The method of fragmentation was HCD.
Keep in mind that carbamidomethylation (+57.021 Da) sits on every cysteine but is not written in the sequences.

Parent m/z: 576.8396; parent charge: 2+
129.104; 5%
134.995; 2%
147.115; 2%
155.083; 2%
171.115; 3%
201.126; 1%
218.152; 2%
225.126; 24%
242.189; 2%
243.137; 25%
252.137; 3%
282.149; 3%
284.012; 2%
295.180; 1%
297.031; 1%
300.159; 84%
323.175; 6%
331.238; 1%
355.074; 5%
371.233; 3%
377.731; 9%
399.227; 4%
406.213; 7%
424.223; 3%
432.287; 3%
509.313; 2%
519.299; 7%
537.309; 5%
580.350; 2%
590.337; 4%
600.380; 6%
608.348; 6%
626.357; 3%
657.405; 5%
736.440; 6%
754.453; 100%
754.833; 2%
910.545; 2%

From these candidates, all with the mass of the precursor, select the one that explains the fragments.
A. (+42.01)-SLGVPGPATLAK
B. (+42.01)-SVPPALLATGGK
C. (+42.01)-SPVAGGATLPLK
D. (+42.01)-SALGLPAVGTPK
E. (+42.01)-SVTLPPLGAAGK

Best fit: A

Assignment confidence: 99%
Peak identities:
  754.453 y(8)
  300.159 b(3)
  243.137 b(2)
  225.126 b(2)-H2O
  377.731 y(8)++
  600.380 y(6)
  736.440 y(8)-H2O
  323.175 internal PGPA
  537.309 internal PGPATL
  657.405 y(7)
  129.104 y(1)-H2O
  399.227 b(4)
  252.137 internal PGP
  432.287 y(4)
  282.149 b(3)-H2O
  424.223 internal PGPAT
  371.233 a(4)
  171.115 internal LG
  910.545 y(10)
  155.083 internal PG
  218.152 y(2)
  147.115 y(1)
  201.126 y(2)-NH3
  331.238 y(3)